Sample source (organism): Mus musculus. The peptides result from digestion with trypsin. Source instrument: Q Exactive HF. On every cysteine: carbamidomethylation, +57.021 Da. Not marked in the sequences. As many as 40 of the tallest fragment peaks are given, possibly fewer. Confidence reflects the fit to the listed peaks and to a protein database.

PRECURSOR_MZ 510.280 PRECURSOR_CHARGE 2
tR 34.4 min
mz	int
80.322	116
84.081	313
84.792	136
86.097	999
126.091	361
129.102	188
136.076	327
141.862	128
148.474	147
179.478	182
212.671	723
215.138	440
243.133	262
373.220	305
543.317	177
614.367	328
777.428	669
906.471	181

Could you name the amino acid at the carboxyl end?
It is arginine (R).

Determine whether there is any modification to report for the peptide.
Yes, it is modified: acetylation on K5.

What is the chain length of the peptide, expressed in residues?
Length: 8 residues.

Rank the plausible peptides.
#1 IEYAK[Acetyl]PTR, probability 99%

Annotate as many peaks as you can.
y3 at 373.220, y4 at 543.317, y5 at 614.367, y6 at 777.428, y7 at 906.471, b2 at 243.133, a2 at 215.138, Imm-L/I at 86.097, Imm-K(ac)-NH3 at 126.091, Imm-Y at 136.076

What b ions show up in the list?
b2.

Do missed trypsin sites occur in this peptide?
No, none.

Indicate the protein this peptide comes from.
Heterogeneous nuclear ribonucleoprotein L (Hnrnpl, Q8R081), residues 262 to 269.